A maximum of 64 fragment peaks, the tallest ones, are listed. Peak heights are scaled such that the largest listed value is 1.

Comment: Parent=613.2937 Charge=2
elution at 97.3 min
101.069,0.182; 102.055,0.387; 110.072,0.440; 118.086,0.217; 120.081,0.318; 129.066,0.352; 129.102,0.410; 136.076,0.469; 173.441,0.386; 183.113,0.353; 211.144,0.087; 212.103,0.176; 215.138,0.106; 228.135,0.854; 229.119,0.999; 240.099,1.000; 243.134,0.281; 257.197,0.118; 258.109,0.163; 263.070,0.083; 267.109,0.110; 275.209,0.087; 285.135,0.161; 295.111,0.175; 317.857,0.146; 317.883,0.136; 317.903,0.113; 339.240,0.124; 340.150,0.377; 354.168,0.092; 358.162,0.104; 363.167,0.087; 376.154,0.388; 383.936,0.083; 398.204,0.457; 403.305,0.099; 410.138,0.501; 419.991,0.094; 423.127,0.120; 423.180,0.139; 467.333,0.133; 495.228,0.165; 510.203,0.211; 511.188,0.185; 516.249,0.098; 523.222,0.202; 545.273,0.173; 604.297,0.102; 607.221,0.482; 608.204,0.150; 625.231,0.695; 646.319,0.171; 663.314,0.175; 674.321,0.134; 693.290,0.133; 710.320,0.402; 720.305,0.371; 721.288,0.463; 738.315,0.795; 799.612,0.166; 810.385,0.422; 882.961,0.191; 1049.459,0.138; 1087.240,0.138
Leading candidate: NTFM[Oxidation]DLIEQV
Confidence in the match: confident
Could also be: nothing close
Modifications: oxidation on M4; Chemical formula: C53H84N12O19S; Calculated monoisotopic mass: 1224.5696 Da; Error: +2.6 ppm; Explained intensity: 46%; Bond coverage: 5 of 9; Protein: Ubiquitin thioesterase OTUB1 (OTUB1, Q96FW1); Location: 140-149; Taxon: Homo sapiens; Observed mass: 1224.573 Da; Order taken from the database: N1-F3, I7-Q9
Peak assignments:
102.055: imm. E
118.086: y1
120.081: imm. F
228.135: y2-H2O
229.119: y2-NH3
358.162: y3-NH3
363.167: b3
376.154: M[Oxidation]DL internal
410.138: FM[Oxidation]D internal
510.203: b4
511.188: TFM[Oxidation]D internal
523.222: FM[Oxidation]DL internal
607.221: b5-H2O
608.204: b5-NH3
625.231: b5
674.321: b6-CH4SO
710.320: a6
720.305: b6-H2O
721.288: b6-NH3
738.315: b6

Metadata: Source organism: Homo sapiens. Take into account that no protease digestion was applied to these peptides. The instrument in this experiment was Orbitrap Fusion.